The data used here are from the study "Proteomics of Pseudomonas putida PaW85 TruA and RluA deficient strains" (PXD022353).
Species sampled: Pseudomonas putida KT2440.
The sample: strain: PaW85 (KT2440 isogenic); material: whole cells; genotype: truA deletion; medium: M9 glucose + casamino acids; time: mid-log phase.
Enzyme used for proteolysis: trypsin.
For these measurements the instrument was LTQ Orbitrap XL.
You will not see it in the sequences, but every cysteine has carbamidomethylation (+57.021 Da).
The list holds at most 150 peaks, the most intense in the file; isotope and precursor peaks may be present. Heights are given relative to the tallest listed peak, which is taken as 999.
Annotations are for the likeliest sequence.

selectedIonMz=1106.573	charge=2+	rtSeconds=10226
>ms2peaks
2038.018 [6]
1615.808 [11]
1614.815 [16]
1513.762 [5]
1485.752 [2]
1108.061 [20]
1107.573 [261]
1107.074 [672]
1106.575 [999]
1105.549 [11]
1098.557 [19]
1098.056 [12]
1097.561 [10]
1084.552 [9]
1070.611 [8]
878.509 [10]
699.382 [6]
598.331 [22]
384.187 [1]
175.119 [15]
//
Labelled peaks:
y1 175.119
y6 699.382
y13 1485.752
y14 1614.815
b5 598.331
b13 1513.762
b18 2038.018
y3-NH3 384.187
parent-H2O++ 1097.561
parent++ 1106.575
parent-H2O++ 13C 1098.056
parent-H2O++ 13C2 1098.557
parent++ 13C 1107.074
parent++ 13C2 1107.573
y14 13C 1615.808
Ranked matches: {"VIRNDEMTIAQIEALNPER": "60%", "other": "40%"}